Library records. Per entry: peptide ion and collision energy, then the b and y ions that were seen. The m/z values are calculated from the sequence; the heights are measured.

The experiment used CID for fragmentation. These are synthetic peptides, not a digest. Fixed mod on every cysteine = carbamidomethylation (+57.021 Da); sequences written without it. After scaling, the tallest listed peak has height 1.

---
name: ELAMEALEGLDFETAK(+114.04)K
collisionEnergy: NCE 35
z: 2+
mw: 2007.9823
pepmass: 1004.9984
ms2:
  - [314.171, 0.030, "b(3)"]
  - [389.251, 0.100, "y(2)"]
  - [445.212, 0.040, "b(4)"]
  - [460.288, 0.080, "y(3)"]
  - [561.336, 0.150, "y(4)"]
  - [561.793, 0.050, "y(9) 2+"]
  - [574.254, 0.070, "b(5)"]
  - [645.291, 0.150, "b(6)"]
  - [682.856, 0.030, "y(11) 2+"]
  - [690.378, 0.140, "y(5)"]
  - [718.375, 0.050, "y(12) 2+"]
  - [758.375, 0.180, "b(7)"]
  - [782.896, 0.070, "y(13) 2+"]
  - [837.446, 0.310, "y(6)"]
  - [848.417, 0.130, "y(14) 2+"]
  - [883.935, 0.170, "y(15) 2+"]
  - [887.418, 0.240, "b(8)"]
  - [931.946, 0.050, "b(16) 2+"]
  - [940.477, 0.160, "y(16) 2+"]
  - [944.439, 0.170, "b(9)"]
  - [952.473, 0.590, "y(7)"]
  - [1057.523, 0.130, "b(10)"]
  - [1065.557, 0.190, "y(8)"]
  - [1122.579, 1.000, "y(9)"]
  - [1172.550, 0.090, "b(11)"]
  - [1251.622, 0.620, "y(10)"]
  - [1319.619, 0.040, "b(12)"]
  - [1364.706, 0.280, "y(11)"]
  - [1435.743, 0.250, "y(12)"]
  - [1448.661, 0.040, "b(13)"]
  - [1549.709, 0.030, "b(14)"]
  - [1564.785, 0.130, "y(13)"]
  - [1620.746, 0.030, "b(15)"]
  - [1695.826, 0.030, "y(14)"]
  - [1766.863, 0.010, "y(15)"]
  - [1862.884, 0.060, "b(16)"]

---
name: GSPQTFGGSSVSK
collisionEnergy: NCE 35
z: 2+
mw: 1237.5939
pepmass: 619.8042
ms2:
  - [234.145, 0.020, "y(2)"]
  - [370.172, 0.010, "b(4)"]
  - [420.245, 0.020, "y(4)"]
  - [471.220, 0.020, "b(5)"]
  - [547.777, 1.000, "y(11) 2+"]
  - [564.299, 0.020, "y(6)"]
  - [768.389, 0.060, "y(8)"]
  - [869.436, 0.060, "y(9)"]
  - [1005.464, 0.020, "b(11)"]

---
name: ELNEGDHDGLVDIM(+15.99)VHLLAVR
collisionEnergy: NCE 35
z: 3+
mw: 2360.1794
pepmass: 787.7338
ms2:
  - [243.134, 0.067, "b(2)"]
  - [274.187, 0.033, "y(2)"]
  - [286.200, 0.067, "y(5) 2+"]
  - [345.224, 0.200, "y(3)"]
  - [354.729, 0.233, "y(6) 2+"]
  - [357.177, 0.067, "b(3)"]
  - [398.167, 0.100, "b(7) 2+"]
  - [404.264, 0.133, "y(7) 2+"]
  - [455.680, 0.067, "b(8) 2+"]
  - [458.309, 0.300, "y(4)"]
  - [477.781, 0.133, "y(8) 2+"]
  - [484.191, 0.133, "b(9) 2+"]
  - [486.219, 0.167, "b(4)"]
  - [534.323, 0.900, "y(9) 2+"]
  - [540.733, 0.100, "b(10) 2+"]
  - [543.241, 0.100, "b(5)"]
  - [571.393, 0.633, "y(5)"]
  - [590.267, 0.100, "b(11) 2+"]
  - [591.837, 0.167, "y(10) 2+"]
  - [641.371, 0.400, "y(11) 2+"]
  - [647.781, 0.333, "b(12) 2+"]
  - [658.268, 0.267, "b(6)"]
  - [697.913, 0.233, "y(12) 2+"]
  - [704.323, 0.233, "b(13) 2+"]
  - [708.452, 0.833, "y(6)"]
  - [726.424, 1.000, "y(13) 2+"]
  - [777.841, 0.333, "b(14) 2+"]
  - [795.327, 0.033, "b(7)"]
  - [807.520, 0.433, "y(7)"]
  - [827.375, 0.100, "b(15) 2+"]
  - [852.467, 0.400, "y(15) 2+"]
  - [895.904, 0.200, "b(16) 2+"]
  - [909.980, 0.067, "y(16) 2+"]
  - [910.354, 0.233, "b(8)"]
  - [938.491, 0.500, "y(17) 2+"]
  - [952.446, 0.267, "b(17) 2+"]
  - [954.555, 0.267, "y(8)"]
  - [967.375, 0.167, "b(9)"]
  - [1003.012, 0.167, "y(18) 2+"]
  - [1008.988, 0.200, "b(18) 2+"]
  - [1044.507, 0.100, "b(19) 2+"]
  - [1060.034, 0.133, "y(19) 2+"]
  - [1067.639, 0.333, "y(9)"]
  - [1080.459, 0.233, "b(10)"]
  - [1094.041, 0.200, "b(20) 2+"]
  - [1116.576, 0.100, "y(20) 2+"]
  - [1179.528, 0.200, "b(11)"]
  - [1182.666, 0.133, "y(10)"]
  - [1281.735, 0.100, "y(11)"]
  - [1294.555, 0.333, "b(12)"]
  - [1653.742, 0.100, "b(15)"]

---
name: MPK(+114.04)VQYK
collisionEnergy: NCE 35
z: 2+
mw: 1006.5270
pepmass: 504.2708
ms2:
  - [147.113, 0.020, "y(1)"]
  - [229.101, 0.020, "b(2)"]
  - [310.176, 0.100, "y(2)"]
  - [390.224, 0.150, "y(5) 2+"]
  - [431.218, 0.020, "b(6) 2+"]
  - [438.235, 1.000, "y(3)"]
  - [471.238, 0.150, "b(3)"]
  - [537.303, 0.140, "y(4)"]
  - [570.307, 0.060, "b(4)"]
  - [698.365, 0.090, "b(5)"]
  - [779.441, 0.170, "y(5)"]
  - [861.429, 0.170, "b(6)"]
  - [876.494, 0.310, "y(6)"]

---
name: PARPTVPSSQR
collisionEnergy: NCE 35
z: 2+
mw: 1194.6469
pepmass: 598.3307
ms2:
  - [175.119, 0.040, "y(1)"]
  - [303.178, 0.020, "y(2)"]
  - [325.198, 0.290, "b(3)"]
  - [360.214, 0.020, "b(7) 2+"]
  - [390.210, 0.010, "y(3)"]
  - [403.730, 0.030, "b(8) 2+"]
  - [436.235, 0.020, "y(8) 2+"]
  - [477.242, 0.020, "y(4)"]
  - [511.275, 0.020, "b(10) 2+"]
  - [514.286, 0.140, "y(9) 2+"]
  - [523.299, 0.040, "b(5)"]
  - [549.804, 0.030, "y(10) 2+"]
  - [574.294, 0.260, "y(5)"]
  - [622.367, 0.240, "b(6)"]
  - [673.363, 0.040, "y(6)"]
  - [719.420, 0.010, "b(7)"]
  - [774.410, 0.030, "y(7)"]
  - [806.452, 0.040, "b(8)"]
  - [871.463, 1.000, "y(8)"]
  - [893.484, 0.050, "b(9)"]
  - [1021.543, 0.160, "b(10)"]

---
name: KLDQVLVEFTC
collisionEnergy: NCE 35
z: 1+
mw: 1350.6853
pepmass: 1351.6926
ms2:
  - [485.272, 0.020, "b(4)"]
  - [556.207, 0.050, "y(4)"]
  - [584.340, 0.130, "b(5)"]
  - [655.276, 0.020, "y(5)"]
  - [697.424, 0.240, "b(6)"]
  - [768.360, 0.110, "y(6)"]
  - [796.493, 0.750, "b(7)"]
  - [867.428, 0.020, "y(7)"]
  - [925.535, 0.650, "b(8)"]
  - [995.487, 0.090, "y(8)"]
  - [1072.604, 0.830, "b(9)"]
  - [1110.514, 0.020, "y(9)"]
  - [1173.651, 1.000, "b(10)"]

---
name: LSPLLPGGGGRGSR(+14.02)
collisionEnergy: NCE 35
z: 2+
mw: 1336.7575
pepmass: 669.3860
ms2:
  - [298.176, 0.040, "b(3)"]
  - [333.188, 0.010, "y(3)"]
  - [407.718, 0.160, "y(9) 2+"]
  - [411.260, 0.110, "b(4)"]
  - [464.260, 0.040, "y(10) 2+"]
  - [489.289, 0.020, "y(4)"]
  - [503.296, 0.010, "b(11) 2+"]
  - [520.802, 0.020, "y(11) 2+"]
  - [524.344, 0.100, "b(5)"]
  - [531.806, 0.030, "b(12) 2+"]
  - [546.311, 0.020, "y(5)"]
  - [569.328, 0.460, "y(12) 2+"]
  - [575.322, 0.030, "b(13) 2+"]
  - [603.332, 0.020, "y(6)"]
  - [612.844, 0.130, "y(13) 2+"]
  - [621.397, 0.020, "b(6)"]
  - [660.354, 1.000, "y(7)"]
  - [717.375, 0.020, "y(8)"]
  - [814.428, 0.350, "y(9)"]
  - [849.483, 0.020, "b(10)"]
  - [927.512, 0.030, "y(10)"]
  - [1005.584, 0.020, "b(11)"]
  - [1137.649, 0.010, "y(12)"]
  - [1149.637, 0.020, "b(13)"]

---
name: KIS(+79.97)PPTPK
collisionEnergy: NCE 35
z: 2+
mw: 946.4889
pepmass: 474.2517
ms2:
  - [147.113, 0.040, "y(1)"]
  - [242.186, 0.190, "b(2)"]
  - [244.166, 0.220, "y(2)"]
  - [345.213, 0.040, "y(3)"]
  - [352.673, 0.020, "b(6) 2+"]
  - [401.199, 0.020, "b(7) 2+"]
  - [409.185, 0.190, "b(3)"]
  - [410.204, 0.070, "y(7) 2+"]
  - [442.266, 0.660, "y(4)"]
  - [506.237, 0.020, "b(4)"]
  - [539.319, 1.000, "y(5)"]
  - [603.290, 0.020, "b(5)"]
  - [704.338, 0.220, "b(6)"]
  - [706.317, 0.180, "y(6)"]
  - [801.391, 0.090, "b(7)"]
  - [819.401, 0.180, "y(7)"]

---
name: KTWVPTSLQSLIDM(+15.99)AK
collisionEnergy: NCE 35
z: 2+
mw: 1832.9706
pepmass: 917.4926
ms2:
  - [365.185, 0.040, "y(3)"]
  - [416.229, 0.030, "b(3)"]
  - [480.212, 0.050, "y(4)"]
  - [515.298, 0.200, "b(4)"]
  - [593.296, 0.030, "y(5)"]
  - [660.347, 0.100, "y(12) 2+"]
  - [706.380, 0.020, "y(6)"]
  - [709.882, 0.020, "y(13) 2+"]
  - [713.398, 0.010, "b(6)"]
  - [793.412, 0.050, "y(7)"]
  - [800.430, 0.020, "b(7)"]
  - [844.440, 0.020, "b(15) 2+"]
  - [853.445, 0.030, "y(15) 2+"]
  - [1034.555, 0.040, "y(9)"]
  - [1041.573, 0.030, "b(9)"]
  - [1121.587, 0.040, "y(10)"]
  - [1128.605, 0.010, "b(10)"]
  - [1222.635, 0.030, "y(11)"]
  - [1241.689, 0.030, "b(11)"]
  - [1319.688, 1.000, "y(12)"]
  - [1354.773, 0.070, "b(12)"]
  - [1418.756, 0.070, "y(13)"]
  - [1469.800, 0.060, "b(13)"]
  - [1604.835, 0.040, "y(14)"]
  - [1705.883, 0.020, "y(15)"]

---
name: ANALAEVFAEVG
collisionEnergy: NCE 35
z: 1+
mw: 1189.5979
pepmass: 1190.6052
ms2:
  - [669.357, 0.020, "b(7)"]
  - [816.425, 0.040, "b(8)"]
  - [887.462, 0.090, "b(9)"]
  - [1016.505, 0.390, "b(10)"]
  - [1115.573, 1.000, "b(11)"]